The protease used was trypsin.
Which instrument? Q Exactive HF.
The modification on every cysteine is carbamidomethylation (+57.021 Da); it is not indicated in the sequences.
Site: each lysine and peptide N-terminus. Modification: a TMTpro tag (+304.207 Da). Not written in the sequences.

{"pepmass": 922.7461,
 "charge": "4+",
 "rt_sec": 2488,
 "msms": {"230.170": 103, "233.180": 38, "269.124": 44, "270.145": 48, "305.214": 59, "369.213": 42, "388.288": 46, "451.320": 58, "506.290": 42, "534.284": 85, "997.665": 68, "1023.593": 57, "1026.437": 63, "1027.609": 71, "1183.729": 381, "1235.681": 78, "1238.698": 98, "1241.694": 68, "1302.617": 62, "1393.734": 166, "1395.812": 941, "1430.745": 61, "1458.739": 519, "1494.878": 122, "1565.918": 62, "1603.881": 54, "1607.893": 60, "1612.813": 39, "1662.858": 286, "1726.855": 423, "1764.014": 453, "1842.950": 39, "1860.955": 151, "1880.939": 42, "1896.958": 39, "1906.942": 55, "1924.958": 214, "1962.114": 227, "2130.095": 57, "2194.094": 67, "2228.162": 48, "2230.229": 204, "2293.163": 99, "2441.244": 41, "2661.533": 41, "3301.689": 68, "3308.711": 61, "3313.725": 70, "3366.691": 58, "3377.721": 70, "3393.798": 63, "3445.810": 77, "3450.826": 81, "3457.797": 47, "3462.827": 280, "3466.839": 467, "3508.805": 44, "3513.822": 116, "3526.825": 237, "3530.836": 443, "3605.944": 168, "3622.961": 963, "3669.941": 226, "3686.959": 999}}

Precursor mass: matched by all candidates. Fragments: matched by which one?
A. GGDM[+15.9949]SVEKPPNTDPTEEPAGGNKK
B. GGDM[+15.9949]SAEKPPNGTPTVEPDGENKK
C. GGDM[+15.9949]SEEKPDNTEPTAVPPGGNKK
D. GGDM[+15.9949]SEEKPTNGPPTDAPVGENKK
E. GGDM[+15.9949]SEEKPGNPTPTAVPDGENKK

Answer: E
Counting the matched b and y ions gives 3 for A, 6 for B, 6 for C, 10 for D and 17 for E.

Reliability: near certain
Peak annotations: internal PGN 269.12 | internal PTA 270.15 | cleaved tag 305.21 | internal PTAV 369.21 | y(1) 451.32 | a(3) 506.29 | b(3) 534.28 | y(3) 997.67 | b(7) 1026.44 | y(5) 1183.73 | y(7) 1395.81 | a(8) 1430.75 | b(8) 1458.74 | y(8) 1494.88 | y(9) 1565.92 | b(10) 1612.81 | b(11)-CH4SO 1662.86 | b(11) 1726.86 | y(11) 1764.01 | b(13)-CH4SO 1860.96 | a(13) 1896.96 | b(13)-H2O 1906.94 | b(13) 1924.96 | y(13) 1962.11 | b(16)-CH4SO 2130.10 | b(16) 2194.09 | y(16) 2230.23 | b(17) 2293.16 | b(19)-CH4SO 2441.24 | y(23)-H2O 3308.71